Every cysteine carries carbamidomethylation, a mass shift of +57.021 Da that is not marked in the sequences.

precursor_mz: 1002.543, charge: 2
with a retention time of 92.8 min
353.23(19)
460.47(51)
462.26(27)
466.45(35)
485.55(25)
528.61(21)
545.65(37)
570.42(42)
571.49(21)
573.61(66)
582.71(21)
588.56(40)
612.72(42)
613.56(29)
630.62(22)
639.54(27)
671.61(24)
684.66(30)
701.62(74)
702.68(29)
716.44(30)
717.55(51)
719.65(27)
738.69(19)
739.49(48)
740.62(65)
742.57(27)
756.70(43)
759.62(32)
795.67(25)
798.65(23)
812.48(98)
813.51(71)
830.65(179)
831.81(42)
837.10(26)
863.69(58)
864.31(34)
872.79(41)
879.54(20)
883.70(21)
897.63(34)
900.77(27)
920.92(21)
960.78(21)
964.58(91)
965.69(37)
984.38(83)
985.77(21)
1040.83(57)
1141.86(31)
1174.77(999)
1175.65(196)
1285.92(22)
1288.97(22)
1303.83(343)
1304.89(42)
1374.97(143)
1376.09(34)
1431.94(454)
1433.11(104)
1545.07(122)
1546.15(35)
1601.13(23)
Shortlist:
- LFAQLGAEPLTFQALEGAK: 99%
Modified residues: none
Molecular formula: C93H146N22O27
Theoretical neutral mass: 2003.0728 Da
Backbone bonds with an ion: 11 of 18
Protein match: Methionine--tRNA ligase (metG, Q1D8K2)
Order taken from the database: L1-F2, A3-Q4, P9-L10, A14-L15, E16-K19
Peak annotations: b4 at 460.47 | a5 at 545.65 | b5 at 573.61 | y6 at 588.56 | b6 at 630.62 | b7-NH3 at 684.66 | b7 at 701.62 | b7 M+1 at 702.68 | b8-H2O at 812.48 | b8 at 830.65 | b8 M+1 at 831.81 | y8 at 863.69 | y17 2+ at 872.79 | y9 at 964.58 | y9 M+1 at 965.69 | b10 at 1040.83 | b11 at 1141.86 | y11 at 1174.77 | y11 M+1 at 1175.65 | y12-H2O at 1285.92 | b12 at 1288.97 | y12 at 1303.83 | y12 M+1 at 1304.89 | y13 at 1374.97 | y13 M+1 at 1376.09 | y14 at 1431.94 | y14 M+1 at 1433.11 | y15 at 1545.07 | y15 M+1 at 1546.15 | b15 at 1601.13

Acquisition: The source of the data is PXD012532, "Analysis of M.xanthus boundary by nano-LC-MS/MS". The analysed material came from Myxococcus xanthus DK 1622. Conditions of this sample: strain: DK1622; material: colony cells from interaction zone; medium: CTT agar (1.5%); pairing: wild type with wild type (non-boundary); genotype: wild type. Proteolysis: trypsin. Measured on LTQ Orbitrap Velos (CID). Fragment tolerance: 0.5 m/z.